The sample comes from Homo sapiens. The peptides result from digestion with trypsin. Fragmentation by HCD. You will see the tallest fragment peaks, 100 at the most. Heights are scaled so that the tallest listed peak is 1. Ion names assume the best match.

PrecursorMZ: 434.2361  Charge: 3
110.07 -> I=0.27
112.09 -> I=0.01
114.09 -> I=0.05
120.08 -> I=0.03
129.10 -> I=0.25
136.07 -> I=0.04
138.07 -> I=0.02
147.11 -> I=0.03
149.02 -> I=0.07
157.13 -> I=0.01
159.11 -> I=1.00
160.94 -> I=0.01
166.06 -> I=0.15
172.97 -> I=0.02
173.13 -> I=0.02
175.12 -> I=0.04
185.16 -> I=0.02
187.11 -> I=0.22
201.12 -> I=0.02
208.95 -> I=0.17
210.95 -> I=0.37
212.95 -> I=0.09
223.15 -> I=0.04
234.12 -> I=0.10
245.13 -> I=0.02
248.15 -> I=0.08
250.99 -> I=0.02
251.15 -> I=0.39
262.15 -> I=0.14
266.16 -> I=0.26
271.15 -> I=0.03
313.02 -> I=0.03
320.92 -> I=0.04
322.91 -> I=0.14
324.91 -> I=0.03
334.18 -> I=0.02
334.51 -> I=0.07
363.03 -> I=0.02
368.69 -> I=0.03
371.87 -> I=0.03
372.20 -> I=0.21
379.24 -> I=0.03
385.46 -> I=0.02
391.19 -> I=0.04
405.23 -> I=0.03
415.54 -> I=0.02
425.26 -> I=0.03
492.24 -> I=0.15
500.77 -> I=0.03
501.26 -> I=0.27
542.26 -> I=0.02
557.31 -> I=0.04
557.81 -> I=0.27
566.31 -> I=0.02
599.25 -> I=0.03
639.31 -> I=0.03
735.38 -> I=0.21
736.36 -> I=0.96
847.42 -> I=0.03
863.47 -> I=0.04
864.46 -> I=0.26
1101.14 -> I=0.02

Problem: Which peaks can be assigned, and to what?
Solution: 110.07 (immonium H), 112.09 (immonium R-NH3), 120.08 (immonium F), 159.11 (a2), 175.12 (y1), 187.11 (b2), 223.15 (int(IH-CO)), 245.13 (y2-NH3), 251.15 (int(IH)), 262.15 (y2), 266.16 (int(HK)), 334.51 (y8^3), 368.69 (y6^2), 372.20 (y9^3), 379.24 (int(IHK)), 391.19 (y3), 405.23 (b7^2), 492.24 (y4), 501.26 (y8^2), 557.81 (y9^2), 639.31 (y5), 736.36 (y6), 847.42 (y7-NH3), 864.46 (y7)

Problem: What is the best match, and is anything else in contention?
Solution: SVIHKPFTQ[Deamidated]SR
Estimated confidence: 0.99